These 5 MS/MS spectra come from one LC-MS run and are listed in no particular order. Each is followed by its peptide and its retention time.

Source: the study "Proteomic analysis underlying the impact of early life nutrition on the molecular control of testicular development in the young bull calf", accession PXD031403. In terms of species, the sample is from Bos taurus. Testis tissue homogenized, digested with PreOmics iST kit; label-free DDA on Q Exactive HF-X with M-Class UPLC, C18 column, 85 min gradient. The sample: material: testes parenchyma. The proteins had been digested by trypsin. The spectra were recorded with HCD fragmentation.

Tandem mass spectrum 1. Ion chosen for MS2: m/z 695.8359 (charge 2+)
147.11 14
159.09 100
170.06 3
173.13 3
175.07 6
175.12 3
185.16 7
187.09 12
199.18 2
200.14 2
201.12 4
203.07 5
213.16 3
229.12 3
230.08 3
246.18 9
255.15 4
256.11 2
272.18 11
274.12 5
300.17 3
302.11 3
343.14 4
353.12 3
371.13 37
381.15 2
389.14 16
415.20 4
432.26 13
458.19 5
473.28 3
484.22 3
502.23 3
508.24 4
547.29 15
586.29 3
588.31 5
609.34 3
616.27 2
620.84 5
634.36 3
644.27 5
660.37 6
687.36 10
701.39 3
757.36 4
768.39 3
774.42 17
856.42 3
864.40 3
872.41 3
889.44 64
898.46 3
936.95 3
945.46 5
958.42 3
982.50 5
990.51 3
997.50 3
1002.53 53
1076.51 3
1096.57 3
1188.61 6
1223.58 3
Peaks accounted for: y1 = 147.11 | y2 = 246.18 | y3 = 432.26 | y4 = 547.29 | y5 = 660.37 | y6 = 774.42 | y7 = 889.44 | y8 = 1002.53 | y9 = 1188.61 | b2 = 203.07 | b3 = 389.14 | b4 = 502.23 | y7-17 = 872.41 | y9-17^2+ = 586.29 | b3-18 = 371.13 | b4-18 = 484.22 | a2 = 175.07 | int(LD-28) = 201.12 | int(LD) = 229.12 | int(DN) = 230.08 | int(SW-18) = 256.11 | int(WL-28) = 272.18 | int(SW) = 274.12 | int(WL) = 300.17 | int(DW) = 302.11 | int(WLD) = 415.20 | int(DNID) = 458.19 | immonium W = 159.09
Hits:
  DSWLDNIDWVK | near certain
RT: 98.2 min

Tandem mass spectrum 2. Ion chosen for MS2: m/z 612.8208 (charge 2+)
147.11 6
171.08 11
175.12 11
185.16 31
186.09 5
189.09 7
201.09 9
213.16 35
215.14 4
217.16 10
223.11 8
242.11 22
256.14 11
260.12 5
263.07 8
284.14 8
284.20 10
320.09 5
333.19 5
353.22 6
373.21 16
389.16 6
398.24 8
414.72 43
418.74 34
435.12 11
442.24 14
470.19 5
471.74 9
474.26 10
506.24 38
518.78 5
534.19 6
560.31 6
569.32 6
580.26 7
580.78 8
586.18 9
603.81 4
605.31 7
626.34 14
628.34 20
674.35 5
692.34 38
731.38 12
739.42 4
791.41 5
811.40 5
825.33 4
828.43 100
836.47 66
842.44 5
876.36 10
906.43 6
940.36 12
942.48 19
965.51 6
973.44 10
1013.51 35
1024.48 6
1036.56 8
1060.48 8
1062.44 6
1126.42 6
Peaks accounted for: y1 = 175.12 | y3 = 333.19 | y5 = 569.32 | y6 = 626.34 | y7 = 739.42 | y8 = 836.47 | y8^2+ = 418.74 | y10 = 1036.56 | y10^2+ = 518.78 | b2 = 189.09 | b3 = 260.12 | b4 = 389.16 | y9-18^2+ = 474.26 | b2-18 = 171.08 | b3-18 = 242.11 | p-18^2+ = 603.81
Hits:
  STAEPLGHVSAR | near certain
Looks chimeric with: VLANPGNSQVAR, 2+, precursor 613.34. Ions: b2 = 213.16 | b3 = 284.20 | b4 = 398.24 | y5 = 560.31 | y6 = 674.35 | y7 = 731.38 | y8 = 828.43 | y10 = 1013.51
RT: 26.7 min

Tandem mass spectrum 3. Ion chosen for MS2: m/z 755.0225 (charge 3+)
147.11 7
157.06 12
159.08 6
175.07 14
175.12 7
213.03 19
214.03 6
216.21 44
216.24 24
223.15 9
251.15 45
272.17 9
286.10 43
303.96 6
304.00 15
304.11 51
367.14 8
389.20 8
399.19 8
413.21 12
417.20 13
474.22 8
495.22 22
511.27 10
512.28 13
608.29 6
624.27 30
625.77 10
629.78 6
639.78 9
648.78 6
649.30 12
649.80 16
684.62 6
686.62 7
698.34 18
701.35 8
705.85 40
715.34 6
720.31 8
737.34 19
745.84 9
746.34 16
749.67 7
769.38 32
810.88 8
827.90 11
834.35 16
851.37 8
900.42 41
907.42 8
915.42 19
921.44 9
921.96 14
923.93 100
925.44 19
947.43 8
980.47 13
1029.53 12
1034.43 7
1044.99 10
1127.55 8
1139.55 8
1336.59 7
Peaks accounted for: y1 = 147.11 | y3 = 413.21 | y4 = 512.28 | y6 = 698.34 | y7 = 769.38 | y8 = 900.42 | y10 = 1127.55 | y14^2+ = 810.88 | y16^2+ = 923.93 | y17^2+ = 980.47 | y18^2+ = 1044.99 | b2 = 175.07 | b3 = 304.11 | b4 = 417.20 | b11^2+ = 625.77 | y16-17^2+ = 915.42 | b2-18 = 157.06 | b3-18 = 286.10 | b4-18 = 399.19 | a4 = 389.20 | int(EVHE) = 495.22 | int(PENHNQ) = 720.31
Hits:
  SSELPENHNQNIMAGEVHEK | near certain
RT: 35.7 min

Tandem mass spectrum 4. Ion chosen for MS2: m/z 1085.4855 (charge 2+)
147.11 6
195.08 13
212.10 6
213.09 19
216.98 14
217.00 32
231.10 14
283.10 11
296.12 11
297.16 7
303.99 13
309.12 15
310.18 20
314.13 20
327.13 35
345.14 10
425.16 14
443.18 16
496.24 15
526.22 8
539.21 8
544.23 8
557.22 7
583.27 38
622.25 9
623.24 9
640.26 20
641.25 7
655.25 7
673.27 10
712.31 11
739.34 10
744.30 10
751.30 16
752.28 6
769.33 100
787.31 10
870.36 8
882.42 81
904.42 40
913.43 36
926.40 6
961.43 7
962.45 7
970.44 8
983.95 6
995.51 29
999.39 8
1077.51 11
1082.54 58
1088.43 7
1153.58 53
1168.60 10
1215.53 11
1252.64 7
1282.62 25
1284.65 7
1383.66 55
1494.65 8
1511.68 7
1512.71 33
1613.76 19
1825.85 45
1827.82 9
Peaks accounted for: y1 = 147.11 | y2 = 310.18 | y4 = 496.24 | y5 = 583.27 | y6 = 712.31 | y7 = 769.33 | y8 = 882.42 | y9 = 995.51 | y10 = 1082.54 | y11 = 1153.58 | y12 = 1282.62 | y13 = 1383.66 | y14 = 1512.71 | y15 = 1613.76 | y17 = 1825.85 | y17^2+ = 913.43 | y18^2+ = 970.44 | b2 = 231.10 | b3 = 345.14 | b5 = 557.22 | b7 = 787.31 | b10 = 1088.43 | y17-18^2+ = 904.42 | y18-18^2+ = 961.43 | b2-18 = 213.09 | b3-18 = 327.13 | b4-17 = 425.16 | b5-18 = 539.21 | b6-18 = 640.26 | b6-17 = 641.25 | b8-18 = 870.36 | b9-18 = 999.39 | int(NP) = 212.10 | int(PDT-18) = 296.12 | int(PDT) = 314.13 | int(PDTE) = 443.18 | int(PDTET) = 544.23 | int(PDTETE) = 673.27
Hits:
  ETNPDTETEASILGESGEYK | near certain
RT: 59.5 min

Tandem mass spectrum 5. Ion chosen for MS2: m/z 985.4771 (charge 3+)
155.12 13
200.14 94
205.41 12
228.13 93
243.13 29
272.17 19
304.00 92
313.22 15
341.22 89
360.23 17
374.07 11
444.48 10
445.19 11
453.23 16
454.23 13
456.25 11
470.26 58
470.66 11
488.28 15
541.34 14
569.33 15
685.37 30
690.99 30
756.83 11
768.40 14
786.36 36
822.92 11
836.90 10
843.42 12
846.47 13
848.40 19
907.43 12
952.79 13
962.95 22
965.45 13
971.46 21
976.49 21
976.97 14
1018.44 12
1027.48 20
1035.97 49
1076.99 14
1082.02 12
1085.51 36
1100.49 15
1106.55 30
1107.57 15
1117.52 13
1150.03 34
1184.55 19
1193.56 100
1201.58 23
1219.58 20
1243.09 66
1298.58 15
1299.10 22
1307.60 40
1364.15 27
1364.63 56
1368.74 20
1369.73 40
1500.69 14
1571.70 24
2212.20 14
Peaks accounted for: y3 = 360.23 | y4 = 488.28 | y8 = 846.47 | y13 = 1500.69 | y14 = 1571.70 | y14^2+ = 786.36 | y16^2+ = 907.43 | y17^2+ = 971.46 | y18^2+ = 1035.97 | y19^2+ = 1085.51 | y20^2+ = 1150.03 | y21^2+ = 1193.56 | y22^2+ = 1243.09 | y23^2+ = 1307.60 | y24^2+ = 1364.15 | b2 = 228.13 | b3 = 341.22 | b4 = 470.26 | b5 = 569.33 | y17-17^2+ = 962.95 | y18-17^2+ = 1027.48 | y19-17^2+ = 1076.99 | y21-18^2+ = 1184.55 | y23-18^2+ = 1298.58 | y23-17^2+ = 1299.10 | b4-17 = 453.23 | a2 = 200.14 | a3 = 313.22 | int(LE) = 243.13 | int(EVSE) = 445.19
Hits:
  NLLEVSEVEQELAC(cam)QNDHSSALQNVK | near certain
RT: 87.8 min